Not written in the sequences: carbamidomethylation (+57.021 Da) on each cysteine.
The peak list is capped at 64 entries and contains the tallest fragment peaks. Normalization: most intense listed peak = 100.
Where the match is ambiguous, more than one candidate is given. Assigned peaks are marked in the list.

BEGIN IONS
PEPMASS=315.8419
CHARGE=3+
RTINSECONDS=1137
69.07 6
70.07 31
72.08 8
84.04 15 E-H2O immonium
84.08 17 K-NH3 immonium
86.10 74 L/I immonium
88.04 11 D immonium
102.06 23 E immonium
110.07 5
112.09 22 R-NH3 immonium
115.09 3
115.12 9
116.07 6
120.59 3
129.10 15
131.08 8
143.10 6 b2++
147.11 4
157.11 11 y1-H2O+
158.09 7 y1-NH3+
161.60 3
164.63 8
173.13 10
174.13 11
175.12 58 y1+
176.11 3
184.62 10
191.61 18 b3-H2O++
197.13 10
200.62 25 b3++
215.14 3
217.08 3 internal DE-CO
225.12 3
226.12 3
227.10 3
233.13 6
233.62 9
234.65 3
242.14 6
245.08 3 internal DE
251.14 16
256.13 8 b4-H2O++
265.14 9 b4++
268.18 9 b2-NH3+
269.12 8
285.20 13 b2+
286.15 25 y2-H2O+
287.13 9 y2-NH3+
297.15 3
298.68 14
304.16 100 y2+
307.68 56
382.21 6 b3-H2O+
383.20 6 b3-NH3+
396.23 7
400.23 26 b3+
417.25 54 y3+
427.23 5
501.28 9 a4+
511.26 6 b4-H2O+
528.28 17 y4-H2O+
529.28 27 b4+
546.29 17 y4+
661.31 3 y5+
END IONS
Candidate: RKDEIER (confidence 0.99)
PTMs: none | Molecular formula: C38H68N14O14 | Calculated mass: 944.5039 Da | Intensity explained: 68% | Cleavages seen: 5 of 6 | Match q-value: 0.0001 | Protein: Arginine and glutamate-rich protein 1 (Arglu1, Q3UL36) | Protein's organism: Mus musculus | Observed mass: 944.504 Da

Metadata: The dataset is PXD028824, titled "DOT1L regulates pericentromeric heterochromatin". Sample source (organism): Mus musculus. The sample: material: embryonic stem cells. Digestion of the proteins employed trypsin. The mass spectrometer used for acquisition was Q Exactive Plus.